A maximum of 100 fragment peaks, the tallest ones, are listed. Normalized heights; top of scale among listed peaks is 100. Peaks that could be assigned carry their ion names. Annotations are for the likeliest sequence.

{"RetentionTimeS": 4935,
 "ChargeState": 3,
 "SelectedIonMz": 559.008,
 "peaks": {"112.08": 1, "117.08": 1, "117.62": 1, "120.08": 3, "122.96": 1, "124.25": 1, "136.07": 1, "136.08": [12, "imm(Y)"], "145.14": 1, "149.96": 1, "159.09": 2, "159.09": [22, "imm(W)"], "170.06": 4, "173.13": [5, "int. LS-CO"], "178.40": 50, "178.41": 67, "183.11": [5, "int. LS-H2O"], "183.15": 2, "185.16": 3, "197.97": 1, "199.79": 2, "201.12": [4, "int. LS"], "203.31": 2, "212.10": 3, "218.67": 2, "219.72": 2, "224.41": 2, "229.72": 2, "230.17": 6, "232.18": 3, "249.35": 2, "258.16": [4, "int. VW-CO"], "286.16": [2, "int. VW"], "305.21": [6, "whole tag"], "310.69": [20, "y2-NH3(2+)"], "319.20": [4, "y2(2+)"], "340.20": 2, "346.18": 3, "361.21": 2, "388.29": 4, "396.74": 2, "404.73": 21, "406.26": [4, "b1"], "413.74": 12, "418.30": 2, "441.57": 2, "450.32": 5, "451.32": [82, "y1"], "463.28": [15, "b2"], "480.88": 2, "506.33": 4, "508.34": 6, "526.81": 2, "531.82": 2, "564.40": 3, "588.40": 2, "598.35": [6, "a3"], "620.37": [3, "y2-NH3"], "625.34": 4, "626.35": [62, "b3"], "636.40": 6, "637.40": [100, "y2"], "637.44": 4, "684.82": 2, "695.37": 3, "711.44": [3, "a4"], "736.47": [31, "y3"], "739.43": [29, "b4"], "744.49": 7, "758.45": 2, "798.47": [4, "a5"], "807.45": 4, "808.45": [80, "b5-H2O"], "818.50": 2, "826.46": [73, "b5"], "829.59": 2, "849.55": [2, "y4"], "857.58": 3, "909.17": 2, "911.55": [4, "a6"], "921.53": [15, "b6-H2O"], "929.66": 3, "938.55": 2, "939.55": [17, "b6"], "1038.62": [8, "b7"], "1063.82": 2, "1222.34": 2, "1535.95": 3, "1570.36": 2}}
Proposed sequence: [TMTpro]-TGYLSIVWK[TMTpro]
Conf.: 0.99
Mods: a TMTpro tag on the N-terminus and a TMTpro tag on K9
Formula: C68[13C]14H129N13[15N]4O19
Monoisotopic mass: 1674.0002 Da
Explained intensity: 68%
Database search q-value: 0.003
From protein: Fatty acid synthase (FASN, P49327)
Protein's organism: Homo sapiens
Precursor neutral mass: 1674.002 Da
Order not fixed by the main ion series: none

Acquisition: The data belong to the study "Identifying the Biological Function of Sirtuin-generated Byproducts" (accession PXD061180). The analysed material came from Homo sapiens. The peptides come from proteins digested with trypsin. The peptide ions were fragmented by HCD; the mass spectrometer was Orbitrap Fusion Lumos.